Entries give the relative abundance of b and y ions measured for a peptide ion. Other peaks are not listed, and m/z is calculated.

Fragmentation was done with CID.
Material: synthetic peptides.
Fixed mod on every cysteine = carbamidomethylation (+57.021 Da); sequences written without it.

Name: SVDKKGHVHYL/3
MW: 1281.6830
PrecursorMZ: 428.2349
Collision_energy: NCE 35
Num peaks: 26
132.10 1 y1+
187.11 7 b2+
266.15 1 y4++
279.67 1 b5++
295.17 12 y2+
302.13 3 b3+
308.18 1 b6++
334.68 2 y5++
363.19 3 y6++
376.71 2 b7++
430.23 1 b4+
432.22 1 y3+
491.29 19 y8++
494.77 35 b9++
531.29 3 y4+
548.80 100 y9++
558.32 2 b5+
576.30 23 b10++
598.33 2 y10++
615.35 1 b6+
668.35 1 y5+
725.37 2 y6+
752.40 1 b7+
851.47 1 b8+
853.47 2 y7+
988.53 1 b9+

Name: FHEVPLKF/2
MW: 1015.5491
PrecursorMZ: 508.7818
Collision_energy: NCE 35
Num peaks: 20
166.09 11 y1+
252.66 1 y4++
257.13 7 b4++
285.13 86 b2+
294.18 23 y2+
302.20 1 y5++
305.65 1 b5++
362.19 3 b6++
407.27 2 y3+
414.18 38 b3+
426.24 17 b7++
435.25 63 y7++
504.32 1 y4+
513.25 18 b4+
603.39 22 y5+
610.30 3 b5+
723.38 100 b6+
732.43 72 y6+
851.48 14 b7+
869.49 1 y7+

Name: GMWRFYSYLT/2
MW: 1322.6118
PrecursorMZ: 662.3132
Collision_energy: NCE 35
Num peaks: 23
189.07 1 b2+
233.15 3 y2+
339.66 1 b5++
375.15 1 b3+
396.21 1 y3+
421.19 1 b6++
475.24 1 y7++
483.24 3 y4+
531.25 3 b4+
546.24 8 b8++
568.28 1 y8++
602.78 100 b9++
633.80 2 y9++
646.31 1 y5+
678.32 2 b5+
793.38 1 y6+
841.38 14 b6+
928.41 7 b7+
949.48 1 y7+
1091.48 25 b8+
1135.56 1 y8+
1204.56 4 b9+
1266.60 1 y9+

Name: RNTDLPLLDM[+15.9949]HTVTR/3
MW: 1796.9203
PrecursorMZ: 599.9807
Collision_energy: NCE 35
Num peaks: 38
175.12 3 y1+
244.12 1 b4++
271.15 1 b2+
276.17 9 y2+
300.66 2 b5++
307.17 8 y5++
349.19 27 b6++
372.20 16 b3+
375.24 18 y3+
380.69 43 y6++
405.73 11 b7++
438.21 16 y7++
462.27 9 b8++
476.28 38 y4+
487.23 100 b4+
494.75 27 y8++
519.78 7 b9++
551.29 5 y9++
593.30 2 b10++
600.31 1 b5+
613.34 28 y5+
656.36 49 y11++
661.83 18 b11++
697.36 3 b6+
712.35 19 b12++
713.87 5 y12++
760.38 14 y6+
764.40 1 y13++
810.45 50 b7+
812.41 23 b14++
821.42 5 y14++
875.40 36 y7+
923.53 17 b8+
988.49 14 y8+
1038.56 38 b9+
1101.57 3 y9+
1185.59 4 b10+
1198.62 1 y10+

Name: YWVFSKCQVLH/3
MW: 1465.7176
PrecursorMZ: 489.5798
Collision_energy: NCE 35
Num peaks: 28
156.08 2 y1+
184.62 1 y3++
269.16 1 y2+
328.66 2 y5++
350.15 47 b2+
368.23 1 y3+
392.71 2 y6++
406.21 1 b6++
436.23 7 y7++
449.22 8 b3+
496.29 1 y4+
509.76 28 y8++
550.26 5 b8++
559.29 100 y9++
596.29 1 b4+
599.79 1 b9++
652.33 7 y10++
656.32 3 y5+
656.33 3 b10++
683.32 1 b5+
784.41 1 y6+
811.41 1 b6+
871.45 1 y7+
971.44 1 b7+
1018.51 1 y8+
1099.50 1 b8+
1117.58 1 y9+
1198.57 1 b9+

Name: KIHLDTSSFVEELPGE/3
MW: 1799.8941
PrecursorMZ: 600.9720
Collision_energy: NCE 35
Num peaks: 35
190.13 1 b3++
205.08 1 y2+
242.19 1 b2+
302.13 23 y3+
304.18 1 b5++
379.25 1 b3+
398.22 1 b7++
415.22 1 y4+
441.74 1 b8++
492.33 1 b4+
515.27 2 b9++
544.26 1 y5+
564.81 5 b10++
607.36 1 b5+
629.33 2 b11++
673.30 1 y6+
693.85 7 b12++
708.40 1 b6+
750.39 100 b13++
772.37 2 y7+
780.36 1 y14++
795.44 1 b7+
798.92 6 b14++
827.43 12 b15++
836.91 1 y15++
882.47 1 b8+
919.44 1 y8+
1006.47 1 y9+
1029.54 1 b9+
1093.50 1 y10+
1128.60 1 b10+
1194.55 1 y11+
1257.65 1 b11+
1309.58 1 y12+
1386.69 1 b12+

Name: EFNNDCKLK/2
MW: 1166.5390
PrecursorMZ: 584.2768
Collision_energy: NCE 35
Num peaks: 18
260.20 21 y2+
277.12 9 b2+
388.29 7 y3+
389.20 4 y6++
391.16 3 b3+
446.22 29 y7++
505.20 6 b4+
511.22 9 b8++
519.76 61 y8++
548.32 100 y4+
620.23 15 b5+
663.35 34 y5+
777.39 27 y6+
780.26 3 b6+
891.44 61 y7+
908.36 6 b7+
1021.44 33 b8+
1038.50 3 y8+

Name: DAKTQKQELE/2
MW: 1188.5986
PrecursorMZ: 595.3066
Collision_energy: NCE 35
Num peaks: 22
187.07 1 b2+
261.14 12 y2+
315.17 1 b3+
336.69 1 b6++
390.19 1 y3+
400.72 1 b7++
438.23 1 y7++
465.24 38 b8++
502.27 10 y8++
518.25 1 y4+
521.78 100 b9++
537.79 3 y9++
544.27 1 b5+
646.34 1 y5+
672.37 1 b6+
774.40 1 y6+
800.43 1 b7+
875.45 3 y7+
929.47 52 b8+
1003.54 6 y8+
1042.55 36 b9+
1074.58 1 y9+

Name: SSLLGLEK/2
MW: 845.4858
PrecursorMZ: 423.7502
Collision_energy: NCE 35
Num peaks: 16
147.11 17 y1+
175.07 27 b2+
276.16 4 y2+
280.18 1 y5++
288.16 21 b3+
336.72 17 y6++
380.23 3 y7++
389.24 4 y3+
401.24 28 b4+
446.26 82 y4+
458.26 2 b5+
559.34 75 y5+
571.34 3 b6+
672.43 100 y6+
700.39 6 b7+
759.46 6 y7+

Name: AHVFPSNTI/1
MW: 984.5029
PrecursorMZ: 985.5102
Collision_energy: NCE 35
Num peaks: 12
308.17 15 b3+
347.19 1 y3+
434.22 1 y4+
455.24 32 b4+
531.28 100 y5+
552.29 3 b5+
639.32 4 b6+
678.35 82 y6+
753.37 19 b7+
777.41 10 y7+
854.42 38 b8+
914.47 4 y8+

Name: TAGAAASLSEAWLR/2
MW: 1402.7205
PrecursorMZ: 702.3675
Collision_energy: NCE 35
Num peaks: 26
230.11 3 b3+
288.20 20 y2+
301.15 6 b4+
372.19 12 b5+
443.22 15 b6+
474.28 52 y3+
481.26 1 y8++
530.26 6 b7+
545.32 42 y4+
552.30 1 y10++
587.81 2 y11++
616.33 12 y12++
643.34 21 b8+
674.36 38 y5+
730.37 8 b9+
761.39 100 y6+
859.42 33 b10+
874.48 37 y7+
930.45 22 b11+
961.51 82 y8+
1032.55 55 y9+
1103.58 32 y10+
1116.53 16 b12+
1174.62 2 y11+
1229.62 13 b13+
1231.64 7 y12+

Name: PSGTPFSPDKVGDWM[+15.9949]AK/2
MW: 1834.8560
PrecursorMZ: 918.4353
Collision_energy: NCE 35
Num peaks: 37
343.16 12 b4+
365.19 1 y3+
440.21 3 b5+
507.75 1 b10++
533.26 2 y9++
551.26 74 y4+
557.28 2 b11++
581.78 3 y10++
585.79 2 b12++
587.28 9 b6+
625.30 3 y11++
643.31 2 b13++
666.29 6 y5+
674.31 11 b7+
723.31 21 y6+
736.35 4 b14++
747.36 50 y13++
771.37 12 b8+
797.88 10 y14++
809.86 3 b15++
826.39 43 y15++
845.38 13 b16++
869.91 26 y16++
950.48 32 y8+
1014.49 10 b10+
1065.50 3 y9+
1113.56 14 b11+
1162.56 44 y10+
1170.58 5 b12+
1249.59 19 y11+
1285.61 100 b13+
1396.66 4 y12+
1471.69 12 b14+
1493.71 41 y13+
1594.76 1 y14+
1618.72 1 b15+
1689.76 3 b16+

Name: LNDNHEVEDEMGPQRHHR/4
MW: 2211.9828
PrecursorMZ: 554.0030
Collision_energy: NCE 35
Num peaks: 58
175.12 4 y1+
202.45 1 y4+++
225.12 1 y3++
228.13 8 b2+
245.14 2 y5+++
277.49 3 y6+++
296.50 1 y7+++
297.64 3 b5++
303.17 3 y4++
312.18 2 y2+
340.18 6 y8+++
343.16 3 b3+
362.16 3 b6++
367.20 2 y5++
383.19 2 y9+++
411.69 4 b7++
415.73 8 y6++
421.53 10 y10+++
444.24 25 y7++
449.24 5 y3+
457.20 16 b4+
464.55 8 y11+++
476.21 11 b8++
497.57 11 y12+++
509.76 43 y8++
533.73 14 b9++
540.58 5 y13+++
574.28 24 y9++
586.27 9 y14+++
594.26 4 b5+
598.25 8 b10++
605.34 3 y4+
624.28 18 y15+++
631.79 28 y10++
634.61 3 b16+++
662.63 77 y16+++
663.77 52 b11++
680.30 11 b17+++
692.28 9 b12++
696.32 35 y11++
700.64 100 y17+++
723.31 6 b6+
733.40 2 y5+
740.80 1 b13++
745.85 19 y12++
822.37 6 b7+
830.45 3 y6+
882.88 2 b15++
887.47 1 y7+
951.41 2 b16++
951.42 2 b8+
993.44 1 y16++
1018.51 1 y8+
1019.94 1 b17++
1050.46 1 y17++
1066.44 1 b9+
1195.49 1 b10+
1383.55 1 b12+

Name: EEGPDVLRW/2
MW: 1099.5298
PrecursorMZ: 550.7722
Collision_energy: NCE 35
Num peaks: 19
205.10 22 y1+
259.09 5 b2+
316.11 1 b3+
361.20 69 y2+
393.22 15 y6++
413.17 3 b4+
421.73 31 y7++
448.73 4 b8++
474.28 100 y3+
486.25 1 y8++
528.19 7 b5+
573.35 15 y4+
627.26 4 b6+
688.38 4 y5+
740.35 3 b7+
785.43 6 y6+
842.45 20 y7+
896.45 9 b8+
971.49 1 y8+